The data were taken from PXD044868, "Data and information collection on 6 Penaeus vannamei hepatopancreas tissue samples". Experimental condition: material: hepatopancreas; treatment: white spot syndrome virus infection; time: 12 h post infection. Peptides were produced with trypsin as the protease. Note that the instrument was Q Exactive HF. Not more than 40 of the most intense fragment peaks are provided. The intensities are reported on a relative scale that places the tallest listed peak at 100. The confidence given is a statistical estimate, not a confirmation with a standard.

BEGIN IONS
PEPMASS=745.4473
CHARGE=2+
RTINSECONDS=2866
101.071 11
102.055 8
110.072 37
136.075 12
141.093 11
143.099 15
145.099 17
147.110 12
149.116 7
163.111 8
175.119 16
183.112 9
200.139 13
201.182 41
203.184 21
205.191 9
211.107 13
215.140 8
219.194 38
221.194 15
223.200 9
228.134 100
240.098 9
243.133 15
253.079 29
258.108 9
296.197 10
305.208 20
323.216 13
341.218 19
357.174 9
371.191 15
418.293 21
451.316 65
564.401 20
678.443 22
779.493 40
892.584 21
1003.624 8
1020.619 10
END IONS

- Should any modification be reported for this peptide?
  Yes. Modification entry: an iTRAQ 8-plex tag on K10.

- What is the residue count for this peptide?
  It contains 10 residues.

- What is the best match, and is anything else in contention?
  LNLEQLTNLK[iTRAQ8plex]
Confidence in the match: near certain

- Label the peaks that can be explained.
  101.071 is imm. Q, 102.055 is imm. E, 200.139 is a2, 211.107 is b2-NH3, 215.140 is int LT, 228.134 is b2, 240.098 is int EQ-H2O, 243.133 is int LE, 258.108 is int EQ, 341.218 is b3, 357.174 is int NLE, 371.191 is int LEQ, 451.316 is y1, 564.401 is y2, 678.443 is y3, 779.493 is y4, 892.584 is y5